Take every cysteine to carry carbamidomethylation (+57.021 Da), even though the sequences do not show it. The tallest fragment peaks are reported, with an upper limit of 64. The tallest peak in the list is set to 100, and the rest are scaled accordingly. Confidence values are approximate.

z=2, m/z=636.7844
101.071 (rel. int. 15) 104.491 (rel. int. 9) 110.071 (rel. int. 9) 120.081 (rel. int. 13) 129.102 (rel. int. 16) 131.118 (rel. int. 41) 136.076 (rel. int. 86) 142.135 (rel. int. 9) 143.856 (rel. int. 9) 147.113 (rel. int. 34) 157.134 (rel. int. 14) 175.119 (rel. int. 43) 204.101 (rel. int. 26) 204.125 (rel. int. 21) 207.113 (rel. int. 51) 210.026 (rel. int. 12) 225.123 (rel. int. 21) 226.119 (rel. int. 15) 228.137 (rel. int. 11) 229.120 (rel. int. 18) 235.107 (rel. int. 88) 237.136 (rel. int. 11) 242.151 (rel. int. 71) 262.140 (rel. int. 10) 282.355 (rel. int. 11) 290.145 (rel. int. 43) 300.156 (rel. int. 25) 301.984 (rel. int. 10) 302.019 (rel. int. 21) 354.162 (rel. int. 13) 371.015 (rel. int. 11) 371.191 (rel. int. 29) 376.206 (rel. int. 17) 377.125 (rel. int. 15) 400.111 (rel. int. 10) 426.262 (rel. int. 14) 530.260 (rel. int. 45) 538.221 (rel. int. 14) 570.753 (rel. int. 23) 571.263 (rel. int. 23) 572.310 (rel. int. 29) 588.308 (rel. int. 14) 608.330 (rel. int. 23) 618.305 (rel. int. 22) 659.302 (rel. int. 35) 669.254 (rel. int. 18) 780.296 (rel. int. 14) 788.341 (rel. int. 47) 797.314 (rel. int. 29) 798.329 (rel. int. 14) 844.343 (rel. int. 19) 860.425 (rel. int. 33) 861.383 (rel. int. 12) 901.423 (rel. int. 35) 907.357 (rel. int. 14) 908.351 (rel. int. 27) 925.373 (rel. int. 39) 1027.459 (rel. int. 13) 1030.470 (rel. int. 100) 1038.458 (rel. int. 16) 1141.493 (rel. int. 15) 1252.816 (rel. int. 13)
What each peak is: 235.107 b2, 136.076 imm. Y, 207.113 a2, 925.373 y7, 147.113 y1, 797.314 y6, 908.351 y7-NH3, 669.254 y5, 129.102 y1-H2O, 1038.458 y8, 101.071 imm. Q, 780.296 y6-NH3, 907.357 y7-H2O, 538.221 y4, 262.140 y2
Suggested sequence: YAIQQMM(ox)EDK
Confidence in the match: 0.95
Alternatives: YAIQQM(ox)MEDK (prob. 0.05)
Localization is not certain.
Mods: oxidation on M7
Chemical formula: C53H85N13O19S2
Calculated monoisotopic mass: 1271.5526 Da
Precursor error: +1.3 ppm
Matched intensity: 30%
Taxon: Homo sapiens
Neutral mass: 1271.554 Da
Looks chimeric with: IQELEEPEER (2+, m/z 636.31): 175.119 y1, 242.151 b2, 371.191 b3, 659.302 y5, 788.341 y6, 901.423 y7, 1030.470 y8

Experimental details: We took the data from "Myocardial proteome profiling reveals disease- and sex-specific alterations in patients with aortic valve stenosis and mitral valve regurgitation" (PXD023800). Source species: Homo sapiens. Recorded for this sample: run type: pooled QC; method: Q Exactive HF-X, label-free data-dependent acquisition, unfractionated. The enzyme used for digestion was trypsin. Fragmentation was done with HCD.